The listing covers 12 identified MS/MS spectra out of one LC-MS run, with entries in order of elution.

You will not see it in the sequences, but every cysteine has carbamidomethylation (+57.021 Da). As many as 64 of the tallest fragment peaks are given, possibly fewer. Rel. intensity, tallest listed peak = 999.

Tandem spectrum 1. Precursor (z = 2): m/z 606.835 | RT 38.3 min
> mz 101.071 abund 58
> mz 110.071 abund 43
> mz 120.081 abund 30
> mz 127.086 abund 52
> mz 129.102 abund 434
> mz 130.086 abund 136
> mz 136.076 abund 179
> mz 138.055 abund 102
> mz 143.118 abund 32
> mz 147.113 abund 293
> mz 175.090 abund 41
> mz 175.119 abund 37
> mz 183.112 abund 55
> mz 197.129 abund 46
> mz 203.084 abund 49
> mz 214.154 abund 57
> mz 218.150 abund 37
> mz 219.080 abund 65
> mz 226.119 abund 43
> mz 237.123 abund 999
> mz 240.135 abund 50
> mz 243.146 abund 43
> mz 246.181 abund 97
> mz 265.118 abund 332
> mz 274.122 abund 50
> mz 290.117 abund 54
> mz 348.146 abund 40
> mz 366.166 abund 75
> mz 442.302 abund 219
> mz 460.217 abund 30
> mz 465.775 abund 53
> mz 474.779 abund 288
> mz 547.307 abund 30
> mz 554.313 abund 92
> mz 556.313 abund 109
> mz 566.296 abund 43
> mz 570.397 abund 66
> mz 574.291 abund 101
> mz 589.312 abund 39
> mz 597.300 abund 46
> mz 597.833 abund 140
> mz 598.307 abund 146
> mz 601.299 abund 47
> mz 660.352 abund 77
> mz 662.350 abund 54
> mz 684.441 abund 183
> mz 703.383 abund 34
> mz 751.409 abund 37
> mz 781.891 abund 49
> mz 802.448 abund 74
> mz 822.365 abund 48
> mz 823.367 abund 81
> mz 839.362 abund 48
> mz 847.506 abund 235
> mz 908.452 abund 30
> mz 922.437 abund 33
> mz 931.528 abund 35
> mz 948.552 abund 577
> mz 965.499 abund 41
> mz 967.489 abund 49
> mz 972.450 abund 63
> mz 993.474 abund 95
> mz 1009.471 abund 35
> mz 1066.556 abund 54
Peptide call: TYTYNKPVVK, probability 99%
Mods: none | Explained intensity: 68% | Backbone bonds with an ion: 8 of 9 | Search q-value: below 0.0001
Fragment annotation: y1-H2O (129.102) | y1-NH3 (130.086) | imm Y (136.076) | y1 (147.113) | internal PV (197.129) | a2 (237.123) | internal NK (243.146) | y2 (246.181) | b2 (265.118) | b3 (366.166) | y4 (442.302) | y8-H2O 2+ (465.775) | y8 2+ (474.779) | y9-H2O 2+ (547.307) | y9 2+ (556.313) | y5 (570.397) | parent-H2O 2+ (597.833) | y6 (684.441) | y7 (847.506) | y8-NH3 (931.528) | y8 (948.552) | b8 (967.489) | b9 (1066.556)

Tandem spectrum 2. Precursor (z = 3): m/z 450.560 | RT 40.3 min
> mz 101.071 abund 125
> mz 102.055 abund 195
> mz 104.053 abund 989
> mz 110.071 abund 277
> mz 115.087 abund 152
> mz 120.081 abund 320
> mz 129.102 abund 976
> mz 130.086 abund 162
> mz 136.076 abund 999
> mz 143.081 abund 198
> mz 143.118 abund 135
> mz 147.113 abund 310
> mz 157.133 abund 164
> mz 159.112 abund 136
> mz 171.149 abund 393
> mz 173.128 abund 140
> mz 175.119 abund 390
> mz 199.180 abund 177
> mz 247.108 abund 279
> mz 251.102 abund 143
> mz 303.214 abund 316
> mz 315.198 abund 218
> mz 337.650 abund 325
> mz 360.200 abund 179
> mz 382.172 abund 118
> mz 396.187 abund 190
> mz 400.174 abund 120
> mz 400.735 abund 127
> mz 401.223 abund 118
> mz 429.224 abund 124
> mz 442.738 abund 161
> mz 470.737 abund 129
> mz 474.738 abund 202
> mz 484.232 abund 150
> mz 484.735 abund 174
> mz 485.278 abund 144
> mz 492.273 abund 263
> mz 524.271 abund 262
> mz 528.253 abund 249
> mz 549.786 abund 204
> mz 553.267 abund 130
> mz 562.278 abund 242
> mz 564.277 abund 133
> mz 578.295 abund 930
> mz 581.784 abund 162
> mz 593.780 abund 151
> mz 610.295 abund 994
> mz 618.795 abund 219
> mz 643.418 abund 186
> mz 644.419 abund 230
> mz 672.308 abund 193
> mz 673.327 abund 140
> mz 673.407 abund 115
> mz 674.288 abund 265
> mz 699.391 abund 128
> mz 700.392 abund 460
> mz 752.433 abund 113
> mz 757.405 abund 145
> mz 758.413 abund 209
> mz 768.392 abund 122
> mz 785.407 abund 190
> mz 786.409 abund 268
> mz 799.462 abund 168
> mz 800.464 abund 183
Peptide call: LGNKDIM[Oxidation]AMQGR, probability 85%
Mods: oxidation on M7 | Explained intensity: 14% | Backbone bonds with an ion: 4 of 11 | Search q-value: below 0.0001
Fragment annotation: imm Q (101.071) | imm M (104.053) | a2 (143.118) | y1 (175.119) | y3 (360.200) | y5 (562.278) | y11 2+ (618.795)

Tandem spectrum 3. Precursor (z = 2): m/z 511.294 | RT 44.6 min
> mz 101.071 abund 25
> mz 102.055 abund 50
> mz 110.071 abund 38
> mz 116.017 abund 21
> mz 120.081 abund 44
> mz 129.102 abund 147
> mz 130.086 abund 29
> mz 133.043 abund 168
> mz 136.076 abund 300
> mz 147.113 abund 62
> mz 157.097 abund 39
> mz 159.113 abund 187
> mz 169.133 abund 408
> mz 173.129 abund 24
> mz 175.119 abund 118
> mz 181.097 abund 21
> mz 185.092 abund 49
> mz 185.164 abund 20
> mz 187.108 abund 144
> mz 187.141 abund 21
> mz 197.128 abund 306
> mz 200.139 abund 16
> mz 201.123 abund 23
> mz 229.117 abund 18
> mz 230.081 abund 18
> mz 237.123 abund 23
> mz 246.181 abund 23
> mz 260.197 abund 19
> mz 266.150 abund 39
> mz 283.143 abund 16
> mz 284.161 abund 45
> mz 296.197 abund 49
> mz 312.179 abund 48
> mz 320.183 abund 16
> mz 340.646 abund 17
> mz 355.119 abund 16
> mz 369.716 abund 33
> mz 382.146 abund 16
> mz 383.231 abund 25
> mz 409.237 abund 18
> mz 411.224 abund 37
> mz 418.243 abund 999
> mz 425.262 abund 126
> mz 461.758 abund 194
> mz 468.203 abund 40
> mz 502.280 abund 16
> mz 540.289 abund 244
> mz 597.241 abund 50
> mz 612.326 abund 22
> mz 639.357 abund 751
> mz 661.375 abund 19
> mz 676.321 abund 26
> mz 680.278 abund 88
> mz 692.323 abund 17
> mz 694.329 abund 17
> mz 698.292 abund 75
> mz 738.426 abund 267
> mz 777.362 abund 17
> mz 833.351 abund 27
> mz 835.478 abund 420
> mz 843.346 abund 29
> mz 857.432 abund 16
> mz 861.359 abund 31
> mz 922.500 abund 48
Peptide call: VSPVVDIHR, probability 99%
Mods: none | Explained intensity: 74% | Backbone bonds with an ion: 8 of 8 | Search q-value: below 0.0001
Fragment annotation: imm H (110.071) | internal SP-CO (157.097) | a2 (159.113) | internal PV-CO (169.133) | y1 (175.119) | internal SP (185.092) | b2 (187.108) | internal PV (197.128) | internal DI-CO (201.123) | internal DI (229.117) | b3-H2O (266.150) | b3 (284.161) | internal PVV (296.197) | y2 (312.179) | y5 2+ (320.183) | y6 2+ (369.716) | b4 (383.231) | y7-H2O 2+ (409.237) | internal PVVD (411.224) | y7 2+ (418.243) | y3 (425.262) | y8 2+ (461.758) | y4 (540.289) | y5 (639.357) | y6 (738.426) | y7 (835.478)

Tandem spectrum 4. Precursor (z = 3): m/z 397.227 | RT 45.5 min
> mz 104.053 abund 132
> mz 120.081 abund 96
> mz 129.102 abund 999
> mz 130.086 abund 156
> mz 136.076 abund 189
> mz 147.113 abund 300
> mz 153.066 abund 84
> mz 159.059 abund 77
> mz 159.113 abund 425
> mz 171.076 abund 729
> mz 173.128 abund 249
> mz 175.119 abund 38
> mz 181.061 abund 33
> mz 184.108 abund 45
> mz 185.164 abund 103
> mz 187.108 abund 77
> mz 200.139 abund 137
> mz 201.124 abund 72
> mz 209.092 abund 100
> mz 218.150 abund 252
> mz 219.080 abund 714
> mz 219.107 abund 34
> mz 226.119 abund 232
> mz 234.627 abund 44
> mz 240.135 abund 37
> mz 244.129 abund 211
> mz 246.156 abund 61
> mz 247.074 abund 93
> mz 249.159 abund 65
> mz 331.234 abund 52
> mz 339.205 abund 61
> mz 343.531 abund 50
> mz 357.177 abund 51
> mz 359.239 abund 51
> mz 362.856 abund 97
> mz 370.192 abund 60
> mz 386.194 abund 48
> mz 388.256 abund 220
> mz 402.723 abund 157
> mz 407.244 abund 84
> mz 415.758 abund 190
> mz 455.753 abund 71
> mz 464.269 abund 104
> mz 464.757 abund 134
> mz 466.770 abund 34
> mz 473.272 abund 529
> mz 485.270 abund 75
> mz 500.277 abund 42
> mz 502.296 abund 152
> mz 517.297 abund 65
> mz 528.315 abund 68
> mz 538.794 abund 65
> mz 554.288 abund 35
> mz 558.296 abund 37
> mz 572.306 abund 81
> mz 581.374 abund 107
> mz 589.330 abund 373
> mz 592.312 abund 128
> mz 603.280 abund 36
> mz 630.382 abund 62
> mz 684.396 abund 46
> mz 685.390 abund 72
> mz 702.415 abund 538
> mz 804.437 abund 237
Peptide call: SVAKPSNFLAR, probability 90%
Mods: none | Explained intensity: 12% | Backbone bonds with an ion: 6 of 10 | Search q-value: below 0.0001
Fragment annotation: imm F (120.081) | a2 (159.113) | y1 (175.119) | b2 (187.108) | b3-H2O (240.135) | y2 (246.156) | y3 (359.239) | y7 2+ (402.723) | y8 2+ (466.770) | y7 (804.437)
Another precursor seems to contribute: DMDKLSNGLAK (3+, m/z 397.87): y1 (147.113) | y2 (218.150) | b2 (247.074) | y3 (331.234) | y4 (388.256) | y5 (502.296) | y6 (589.330) | b5 (603.280) | y7 (702.415)

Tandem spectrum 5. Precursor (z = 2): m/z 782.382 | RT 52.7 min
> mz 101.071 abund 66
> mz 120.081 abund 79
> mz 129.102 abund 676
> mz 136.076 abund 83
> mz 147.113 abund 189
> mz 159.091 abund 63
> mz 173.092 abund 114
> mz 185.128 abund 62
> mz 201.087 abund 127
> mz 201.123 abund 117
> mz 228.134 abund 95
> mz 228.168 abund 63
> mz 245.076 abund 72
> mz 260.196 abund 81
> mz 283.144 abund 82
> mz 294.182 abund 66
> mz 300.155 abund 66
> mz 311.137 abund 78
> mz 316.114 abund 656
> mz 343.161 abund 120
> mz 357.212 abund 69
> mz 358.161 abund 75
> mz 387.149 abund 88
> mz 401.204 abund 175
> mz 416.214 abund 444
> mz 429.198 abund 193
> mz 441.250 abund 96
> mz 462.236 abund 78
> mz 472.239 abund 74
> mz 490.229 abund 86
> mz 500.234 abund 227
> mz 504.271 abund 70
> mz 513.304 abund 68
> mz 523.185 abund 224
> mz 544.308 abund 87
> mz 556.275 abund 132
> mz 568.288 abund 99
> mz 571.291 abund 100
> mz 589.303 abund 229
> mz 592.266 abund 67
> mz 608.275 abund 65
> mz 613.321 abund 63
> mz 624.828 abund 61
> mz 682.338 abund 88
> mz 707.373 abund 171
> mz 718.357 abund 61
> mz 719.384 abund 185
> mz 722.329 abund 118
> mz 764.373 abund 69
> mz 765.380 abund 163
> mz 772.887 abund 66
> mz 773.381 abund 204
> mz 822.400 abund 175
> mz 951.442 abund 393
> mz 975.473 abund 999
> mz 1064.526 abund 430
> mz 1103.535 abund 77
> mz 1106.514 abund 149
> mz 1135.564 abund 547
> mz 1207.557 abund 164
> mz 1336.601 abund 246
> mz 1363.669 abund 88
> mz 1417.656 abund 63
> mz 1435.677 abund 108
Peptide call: KVETMPGVTCWQK, probability 90%
Mods: only the fixed ones | Explained intensity: 34% | Backbone bonds with an ion: 8 of 12 | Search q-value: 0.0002 | Taxon: Bacteroides intestinalis
Fragment annotation: imm Q (101.071) | y1-H2O (129.102) | y1 (147.113) | imm W (159.091) | b2 (228.168) | b3 (357.212) | b5-H2O (571.291) | b5 (589.303) | y5 (722.329) | parent-H2O 2+ (773.381) | y8 (975.473) | b10 (1103.535) | y9 (1106.514) | y10 (1207.557) | y11 (1336.601) | b12 (1417.656) | y12 (1435.677)
Another precursor seems to contribute: AEDIALEDYKPGDK (2+, m/z 782.38): b2 (201.087) | b3 (316.114) | y4 (416.214) | b4 (429.198) | b5 (500.234) | y5 (544.308) | b6 (613.321) | y6 (707.373) | y7 (822.400) | y8 (951.442) | y9 (1064.526) | y10 (1135.564) | y12 (1363.669)

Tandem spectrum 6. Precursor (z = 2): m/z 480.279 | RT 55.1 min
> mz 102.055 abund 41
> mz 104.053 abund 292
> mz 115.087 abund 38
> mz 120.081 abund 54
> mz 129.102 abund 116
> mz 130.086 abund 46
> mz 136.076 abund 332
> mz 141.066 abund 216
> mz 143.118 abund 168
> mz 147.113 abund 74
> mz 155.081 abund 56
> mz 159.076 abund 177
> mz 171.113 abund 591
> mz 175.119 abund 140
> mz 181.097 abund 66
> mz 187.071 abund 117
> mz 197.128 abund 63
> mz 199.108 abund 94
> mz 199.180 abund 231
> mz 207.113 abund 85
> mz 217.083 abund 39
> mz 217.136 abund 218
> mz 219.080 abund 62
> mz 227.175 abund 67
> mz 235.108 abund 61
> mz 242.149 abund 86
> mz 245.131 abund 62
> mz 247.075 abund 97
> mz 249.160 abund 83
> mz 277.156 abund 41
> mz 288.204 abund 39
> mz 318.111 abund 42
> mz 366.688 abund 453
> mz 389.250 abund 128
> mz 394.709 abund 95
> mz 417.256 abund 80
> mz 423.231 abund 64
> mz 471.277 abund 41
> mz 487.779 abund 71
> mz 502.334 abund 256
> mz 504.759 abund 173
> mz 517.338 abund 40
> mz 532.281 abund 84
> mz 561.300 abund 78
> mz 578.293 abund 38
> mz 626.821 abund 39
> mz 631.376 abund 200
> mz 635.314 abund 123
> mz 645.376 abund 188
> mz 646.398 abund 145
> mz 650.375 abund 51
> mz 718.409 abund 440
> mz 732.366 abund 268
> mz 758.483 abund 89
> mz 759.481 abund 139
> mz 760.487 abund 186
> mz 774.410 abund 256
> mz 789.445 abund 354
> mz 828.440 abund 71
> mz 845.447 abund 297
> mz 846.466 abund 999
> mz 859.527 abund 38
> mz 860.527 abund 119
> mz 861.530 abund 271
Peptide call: LGASEITLR, probability 99%
Mods: none | Explained intensity: 36% | Backbone bonds with an ion: 8 of 8 | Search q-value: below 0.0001 | Taxon: Bacteroides intestinalis
Fragment annotation: imm E (102.055) | a2 (143.118) | b2 (171.113) | y1 (175.119) | b3 (242.149) | y2 (288.204) | y3 (389.250) | parent-H2O 2+ (471.277) | y4 (502.334) | y5 (631.376) | y6 (718.409) | y7 (789.445) | y8 (846.466)
Another precursor seems to contribute: ADMLYAEIDRNK (3+, m/z 480.24): y1 (147.113) | b2 (187.071) | b3 (318.111) | y3 (417.256) | y4 (532.281) | y6 (774.410) | y7 (845.447)

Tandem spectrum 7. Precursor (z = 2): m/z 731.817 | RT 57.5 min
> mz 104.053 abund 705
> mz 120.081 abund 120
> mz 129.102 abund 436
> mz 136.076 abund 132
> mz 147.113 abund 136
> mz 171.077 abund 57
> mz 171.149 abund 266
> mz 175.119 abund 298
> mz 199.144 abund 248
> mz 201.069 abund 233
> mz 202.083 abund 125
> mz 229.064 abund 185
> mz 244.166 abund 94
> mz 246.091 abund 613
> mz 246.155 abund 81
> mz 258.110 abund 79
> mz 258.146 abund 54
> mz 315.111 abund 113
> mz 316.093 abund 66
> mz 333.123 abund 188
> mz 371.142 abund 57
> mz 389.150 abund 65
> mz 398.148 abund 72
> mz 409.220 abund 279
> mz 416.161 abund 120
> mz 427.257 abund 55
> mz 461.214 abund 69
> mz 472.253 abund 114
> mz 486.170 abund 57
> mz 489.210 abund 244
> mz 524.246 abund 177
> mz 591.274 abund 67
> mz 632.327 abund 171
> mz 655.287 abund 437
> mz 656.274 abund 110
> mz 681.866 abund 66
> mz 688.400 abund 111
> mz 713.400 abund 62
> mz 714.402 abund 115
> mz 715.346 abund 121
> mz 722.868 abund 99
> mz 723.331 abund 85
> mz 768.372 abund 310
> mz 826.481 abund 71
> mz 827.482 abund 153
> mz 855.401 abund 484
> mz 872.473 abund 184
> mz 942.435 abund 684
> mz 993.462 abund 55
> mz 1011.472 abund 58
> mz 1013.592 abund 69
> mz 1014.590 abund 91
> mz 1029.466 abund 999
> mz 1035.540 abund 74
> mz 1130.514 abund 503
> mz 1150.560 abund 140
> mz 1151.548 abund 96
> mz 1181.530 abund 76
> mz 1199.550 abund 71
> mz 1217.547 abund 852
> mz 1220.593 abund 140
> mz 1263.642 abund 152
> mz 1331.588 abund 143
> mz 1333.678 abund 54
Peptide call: MNSTSSSIMDYAR, probability 99%
Mods: none | Explained intensity: 60% | Backbone bonds with an ion: 12 of 12 | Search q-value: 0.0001
Fragment annotation: imm M (104.053) | imm Y (136.076) | y1 (175.119) | internal NS (202.083) | b2-NH3 (229.064) | b2 (246.091) | y2 (246.155) | b3-H2O (315.111) | b3-NH3 (316.093) | b3 (333.123) | y3 (409.220) | b4-H2O (416.161) | y4 (524.246) | y5 (655.287) | y6 (768.372) | y7 (855.401) | y8 (942.435) | y9 (1029.466) | y10 (1130.514) | y11 (1217.547) | y12 (1331.588)
Another precursor seems to contribute: VVIDYPKLEEEK (2+, m/z 731.40): y1 (147.113) | b2 (199.144) | b4 (427.257) | y7 (872.473) | y8 (1035.540) | y9 (1150.560) | y10 (1263.642)

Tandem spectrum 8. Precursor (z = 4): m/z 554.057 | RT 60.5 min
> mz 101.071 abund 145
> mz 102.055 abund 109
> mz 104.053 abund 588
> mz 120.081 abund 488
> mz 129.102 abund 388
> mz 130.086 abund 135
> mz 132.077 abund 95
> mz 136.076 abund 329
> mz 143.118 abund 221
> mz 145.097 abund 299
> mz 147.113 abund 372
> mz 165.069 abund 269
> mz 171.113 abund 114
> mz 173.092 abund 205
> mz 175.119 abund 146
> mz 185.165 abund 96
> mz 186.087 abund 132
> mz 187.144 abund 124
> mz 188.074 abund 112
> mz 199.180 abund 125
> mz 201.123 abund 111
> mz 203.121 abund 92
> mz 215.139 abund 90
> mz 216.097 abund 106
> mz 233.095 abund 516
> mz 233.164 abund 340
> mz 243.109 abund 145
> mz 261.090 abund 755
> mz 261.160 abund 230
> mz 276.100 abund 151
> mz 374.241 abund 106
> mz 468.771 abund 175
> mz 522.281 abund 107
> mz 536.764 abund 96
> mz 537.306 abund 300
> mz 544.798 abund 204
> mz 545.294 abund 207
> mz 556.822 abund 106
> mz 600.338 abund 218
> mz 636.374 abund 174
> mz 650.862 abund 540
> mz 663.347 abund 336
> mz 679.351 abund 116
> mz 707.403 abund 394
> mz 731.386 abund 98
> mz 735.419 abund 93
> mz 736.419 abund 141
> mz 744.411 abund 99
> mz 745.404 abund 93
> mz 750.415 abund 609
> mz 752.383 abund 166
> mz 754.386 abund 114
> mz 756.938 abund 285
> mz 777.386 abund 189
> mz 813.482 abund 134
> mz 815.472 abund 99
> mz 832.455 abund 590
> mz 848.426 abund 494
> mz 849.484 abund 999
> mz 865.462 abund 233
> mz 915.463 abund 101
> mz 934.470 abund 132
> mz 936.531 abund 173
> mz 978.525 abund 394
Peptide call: TANSDVIVITSGIPRKPGMTR, probability 90%
Mods: none | Explained intensity: 19% | Backbone bonds with an ion: 8 of 20 | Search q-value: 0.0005 | Taxon: Bacteroides intestinalis
Fragment annotation: imm M (104.053) | a2 (145.097) | b2 (173.092) | y1 (175.119) | y10 2+ (556.822) | y11 2+ (600.338) | y12 2+ (650.862) | y13 2+ (707.403) | y14 2+ (756.938) | y15 2+ (813.482)

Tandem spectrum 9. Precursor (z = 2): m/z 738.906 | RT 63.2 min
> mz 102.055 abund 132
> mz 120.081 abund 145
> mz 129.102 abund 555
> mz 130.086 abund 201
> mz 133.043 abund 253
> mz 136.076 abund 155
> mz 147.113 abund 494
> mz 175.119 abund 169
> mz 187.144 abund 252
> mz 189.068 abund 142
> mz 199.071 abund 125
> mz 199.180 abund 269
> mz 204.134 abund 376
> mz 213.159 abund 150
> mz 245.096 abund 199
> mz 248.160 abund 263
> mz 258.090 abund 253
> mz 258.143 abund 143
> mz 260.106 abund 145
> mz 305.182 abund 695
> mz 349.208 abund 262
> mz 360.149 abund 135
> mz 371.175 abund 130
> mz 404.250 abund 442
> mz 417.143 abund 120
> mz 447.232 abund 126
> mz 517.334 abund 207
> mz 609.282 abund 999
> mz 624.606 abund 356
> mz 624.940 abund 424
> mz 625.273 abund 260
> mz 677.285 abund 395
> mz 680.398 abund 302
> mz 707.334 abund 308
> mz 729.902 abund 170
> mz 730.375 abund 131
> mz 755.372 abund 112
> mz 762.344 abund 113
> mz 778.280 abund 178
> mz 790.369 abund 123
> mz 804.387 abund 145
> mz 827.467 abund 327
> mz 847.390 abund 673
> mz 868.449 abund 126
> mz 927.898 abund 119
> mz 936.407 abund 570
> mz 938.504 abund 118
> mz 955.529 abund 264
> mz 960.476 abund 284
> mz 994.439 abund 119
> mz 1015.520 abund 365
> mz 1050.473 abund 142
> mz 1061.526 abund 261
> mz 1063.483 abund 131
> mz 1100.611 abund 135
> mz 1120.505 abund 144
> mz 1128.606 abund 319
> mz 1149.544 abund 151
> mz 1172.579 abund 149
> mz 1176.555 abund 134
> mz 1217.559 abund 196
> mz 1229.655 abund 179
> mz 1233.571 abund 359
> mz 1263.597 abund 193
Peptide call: SGIPREDLFITTK, probability 99%
Mods: none | Explained intensity: 23% | Backbone bonds with an ion: 7 of 12 | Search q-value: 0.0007
Fragment annotation: imm E (102.055) | imm F (120.081) | y1-H2O (129.102) | y1-NH3 (130.086) | y1 (147.113) | y2 (248.160) | b3 (258.143) | y3 (349.208) | parent-H2O 2+ (729.902) | b7 (755.372) | b8 (868.449) | b9 (1015.520) | a10 (1100.611) | b10 (1128.606) | b11 (1229.655)
Another precursor seems to contribute: ESSGCQFYIVTGK (2+, m/z 738.35): y2 (204.134) | y3 (305.182) | y4 (404.250) | y5 (517.334) | y6 (680.398) | y7 (827.467) | y8 (955.529) | y10 (1172.579)

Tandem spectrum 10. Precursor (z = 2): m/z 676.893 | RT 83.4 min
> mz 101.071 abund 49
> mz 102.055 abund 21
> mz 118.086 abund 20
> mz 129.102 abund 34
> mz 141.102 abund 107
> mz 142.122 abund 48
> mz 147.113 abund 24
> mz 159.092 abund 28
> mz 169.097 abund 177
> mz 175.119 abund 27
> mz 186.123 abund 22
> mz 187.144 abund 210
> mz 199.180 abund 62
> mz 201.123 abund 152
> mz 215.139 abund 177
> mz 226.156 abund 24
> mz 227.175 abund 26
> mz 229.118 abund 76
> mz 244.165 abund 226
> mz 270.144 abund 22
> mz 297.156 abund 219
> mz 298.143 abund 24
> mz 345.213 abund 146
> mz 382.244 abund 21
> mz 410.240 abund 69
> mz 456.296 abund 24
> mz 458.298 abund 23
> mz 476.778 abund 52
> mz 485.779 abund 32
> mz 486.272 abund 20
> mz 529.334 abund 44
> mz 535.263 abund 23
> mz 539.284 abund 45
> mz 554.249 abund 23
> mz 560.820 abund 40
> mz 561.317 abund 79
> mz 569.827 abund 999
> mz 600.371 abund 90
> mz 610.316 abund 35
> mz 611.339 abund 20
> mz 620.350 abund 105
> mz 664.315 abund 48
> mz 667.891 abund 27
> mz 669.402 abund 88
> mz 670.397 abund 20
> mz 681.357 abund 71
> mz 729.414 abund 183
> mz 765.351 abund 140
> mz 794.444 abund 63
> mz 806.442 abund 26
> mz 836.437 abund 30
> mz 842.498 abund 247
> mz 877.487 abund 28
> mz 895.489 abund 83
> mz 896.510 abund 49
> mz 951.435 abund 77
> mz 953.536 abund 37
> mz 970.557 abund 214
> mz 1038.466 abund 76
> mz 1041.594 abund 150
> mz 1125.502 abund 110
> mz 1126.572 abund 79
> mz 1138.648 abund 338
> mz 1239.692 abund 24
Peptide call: ITPAQLEAAITPK, probability 99%
Mods: none | Explained intensity: 75% | Backbone bonds with an ion: 12 of 12 | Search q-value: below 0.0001
Fragment annotation: imm Q (101.071) | imm E (102.055) | y1-H2O (129.102) | internal PA-CO (141.102) | y1 (147.113) | internal PA (169.097) | a2 (187.144) | b2 (215.139) | y2-H2O (226.156) | y2 (244.165) | internal TPA (270.144) | internal PAQ (297.156) | y3 (345.213) | internal PAQL (410.240) | y4 (458.298) | y9-H2O 2+ (476.778) | y9 2+ (485.779) | y5 (529.334) | internal PAQLE (539.284) | y11-H2O 2+ (560.820) | y11-NH3 2+ (561.317) | y11 2+ (569.827) | y6 (600.371) | internal PAQLEA (610.316) | y12-H2O 2+ (611.339) | y12 2+ (620.350) | parent-H2O 2+ (667.891) | y7 (729.414) | b8-H2O (806.442) | y8 (842.498) | b9 (895.489) | y9-NH3 (953.536) | y9 (970.557) | y10 (1041.594) | y11 (1138.648) | y12 (1239.692)
Another precursor seems to contribute: DLSSWTECLSR (2+, m/z 677.31): y1 (175.119) | b2 (229.118) | y4 (535.263) | y6 (765.351) | y7 (951.435) | y8 (1038.466) | y9 (1125.502)

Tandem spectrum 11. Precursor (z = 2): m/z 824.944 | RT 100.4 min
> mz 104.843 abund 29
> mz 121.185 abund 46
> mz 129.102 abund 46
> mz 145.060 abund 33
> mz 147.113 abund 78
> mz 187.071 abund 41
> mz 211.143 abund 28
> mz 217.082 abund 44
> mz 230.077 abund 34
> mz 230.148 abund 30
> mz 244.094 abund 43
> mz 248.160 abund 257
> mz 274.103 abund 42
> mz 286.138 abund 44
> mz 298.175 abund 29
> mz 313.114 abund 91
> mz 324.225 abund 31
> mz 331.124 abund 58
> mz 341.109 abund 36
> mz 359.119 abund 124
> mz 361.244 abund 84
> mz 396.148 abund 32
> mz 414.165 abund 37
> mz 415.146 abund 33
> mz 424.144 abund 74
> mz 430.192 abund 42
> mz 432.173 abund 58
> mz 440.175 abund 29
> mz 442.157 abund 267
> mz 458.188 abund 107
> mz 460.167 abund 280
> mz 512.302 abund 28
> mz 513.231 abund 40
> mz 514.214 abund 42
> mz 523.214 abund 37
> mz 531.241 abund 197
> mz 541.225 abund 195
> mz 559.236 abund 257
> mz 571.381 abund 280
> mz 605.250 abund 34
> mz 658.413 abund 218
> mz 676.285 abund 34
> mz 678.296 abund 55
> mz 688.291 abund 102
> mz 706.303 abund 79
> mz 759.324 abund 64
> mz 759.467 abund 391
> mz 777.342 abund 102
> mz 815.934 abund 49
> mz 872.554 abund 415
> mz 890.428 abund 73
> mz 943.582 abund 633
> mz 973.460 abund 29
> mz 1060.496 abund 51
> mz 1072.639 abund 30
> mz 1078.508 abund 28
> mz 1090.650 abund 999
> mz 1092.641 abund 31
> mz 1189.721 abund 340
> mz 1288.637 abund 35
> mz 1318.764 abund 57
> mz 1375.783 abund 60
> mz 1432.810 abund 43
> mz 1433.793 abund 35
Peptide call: TDATAAKTKAEEALTK, probability 90%
Mods: none | Explained intensity: 12% | Backbone bonds with an ion: 5 of 15 | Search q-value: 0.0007
Fragment annotation: y1-H2O (129.102) | y1 (147.113) | b2 (217.082) | y2-H2O (230.148) | y2 (248.160) | y3 (361.244) | b6-H2O (513.231) | b6 (531.241) | parent-H2O 2+ (815.934) | b13 (1288.637) | y14 (1432.810)

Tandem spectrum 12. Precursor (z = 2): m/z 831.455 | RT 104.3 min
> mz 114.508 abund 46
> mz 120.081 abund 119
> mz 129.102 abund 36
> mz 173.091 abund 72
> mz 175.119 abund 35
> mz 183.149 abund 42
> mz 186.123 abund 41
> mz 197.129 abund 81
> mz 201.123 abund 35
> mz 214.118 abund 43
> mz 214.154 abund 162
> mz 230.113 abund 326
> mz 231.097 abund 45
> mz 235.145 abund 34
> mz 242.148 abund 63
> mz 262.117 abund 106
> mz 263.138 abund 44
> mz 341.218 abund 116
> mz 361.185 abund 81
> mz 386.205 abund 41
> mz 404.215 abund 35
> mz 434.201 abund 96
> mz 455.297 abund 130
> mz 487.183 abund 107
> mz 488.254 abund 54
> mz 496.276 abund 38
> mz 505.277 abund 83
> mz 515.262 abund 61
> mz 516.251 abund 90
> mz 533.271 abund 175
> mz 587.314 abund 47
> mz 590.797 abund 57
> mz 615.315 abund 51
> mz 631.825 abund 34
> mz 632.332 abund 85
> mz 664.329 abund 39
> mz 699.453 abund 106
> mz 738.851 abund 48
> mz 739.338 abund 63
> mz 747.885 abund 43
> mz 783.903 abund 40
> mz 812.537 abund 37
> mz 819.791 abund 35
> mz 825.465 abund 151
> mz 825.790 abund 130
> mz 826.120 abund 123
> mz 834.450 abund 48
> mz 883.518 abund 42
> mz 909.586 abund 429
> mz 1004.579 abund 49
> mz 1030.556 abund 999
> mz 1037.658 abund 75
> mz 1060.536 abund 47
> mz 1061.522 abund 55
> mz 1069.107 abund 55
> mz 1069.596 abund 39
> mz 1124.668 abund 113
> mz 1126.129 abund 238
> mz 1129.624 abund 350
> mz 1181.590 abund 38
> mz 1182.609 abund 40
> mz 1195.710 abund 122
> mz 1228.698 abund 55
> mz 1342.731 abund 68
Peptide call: TAFNVVPVVAEVTGMK, probability 90%
Mods: none | Explained intensity: 39% | Backbone bonds with an ion: 6 of 15 | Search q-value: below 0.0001
Fragment annotation: imm F (120.081) | y1-H2O (129.102) | b2 (173.091) | internal FNV (361.185) | b4 (434.201) | internal PVVAE (496.276) | a5 (505.277) | b5-H2O (515.262) | b5-NH3 (516.251) | b5 (533.271) | b6-NH3 (615.315) | b6 (632.332) | y6 (664.329) | y10 (1030.556) | y11 (1129.624) | y12 (1228.698) | y13 (1342.731)
Another precursor seems to contribute: QINEEIVRDTVASGAPINAILLR (3+, m/z 831.47): y1 (175.119) | b2 (242.148) | y6 (699.453) | y7 (812.537) | y8 (909.586) | y11 (1124.668) | y12 (1195.710)

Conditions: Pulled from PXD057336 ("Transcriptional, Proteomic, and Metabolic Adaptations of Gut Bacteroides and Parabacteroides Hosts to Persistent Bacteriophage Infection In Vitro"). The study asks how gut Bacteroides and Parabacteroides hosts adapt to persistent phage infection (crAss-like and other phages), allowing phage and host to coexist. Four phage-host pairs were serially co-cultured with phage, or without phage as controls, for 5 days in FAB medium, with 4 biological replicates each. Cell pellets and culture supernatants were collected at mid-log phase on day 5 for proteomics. Proteins were subjected to digestion with trypsin. The peptide ions were fragmented by HCD; the mass spectrometer was Orbitrap Exploris 480.